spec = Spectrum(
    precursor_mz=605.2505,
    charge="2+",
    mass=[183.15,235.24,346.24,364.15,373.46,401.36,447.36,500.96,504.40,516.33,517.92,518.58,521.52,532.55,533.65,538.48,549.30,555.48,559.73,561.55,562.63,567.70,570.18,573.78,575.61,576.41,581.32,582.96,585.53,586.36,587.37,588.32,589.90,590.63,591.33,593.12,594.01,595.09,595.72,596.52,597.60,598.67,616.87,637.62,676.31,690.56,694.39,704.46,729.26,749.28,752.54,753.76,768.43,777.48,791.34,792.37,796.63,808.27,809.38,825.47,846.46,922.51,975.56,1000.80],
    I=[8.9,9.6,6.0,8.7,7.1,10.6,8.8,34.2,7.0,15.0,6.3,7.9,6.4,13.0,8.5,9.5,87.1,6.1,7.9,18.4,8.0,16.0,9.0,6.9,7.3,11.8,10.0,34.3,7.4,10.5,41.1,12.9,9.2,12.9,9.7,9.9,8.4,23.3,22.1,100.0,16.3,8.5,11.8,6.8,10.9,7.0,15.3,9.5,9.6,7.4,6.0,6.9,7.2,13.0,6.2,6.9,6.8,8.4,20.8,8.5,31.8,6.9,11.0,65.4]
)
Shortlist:
- GTELDC[Carbamidomethyl]GIETD [high]
PTMs: carbamidomethylation on C6
Theoretical neutral mass: 1208.4867 Da
Backbone bonds with an ion: 6 of 10
Measured neutral mass: 1208.486 Da
Assignments:
235.24: y2
346.24: y3-H2O
364.15: y3
401.36: b4
516.33: b5
596.52: precursor-H2O++
676.31: b6
694.39: y6
791.34: y7-H2O
809.38: y7
846.46: b8
922.51: y8
975.56: b9

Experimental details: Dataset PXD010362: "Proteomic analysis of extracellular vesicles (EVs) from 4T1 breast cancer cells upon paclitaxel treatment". Sample species: Mus musculus. Experimental condition: strain: 4T1; material: extracellular vesicles; treatment: paclitaxel; time: 72 h; medium: EV-depleted medium with 5% FBS. These spectra were measured on LTQ Orbitrap Elite. MS2 resolution: low (0.5 m/z tolerance).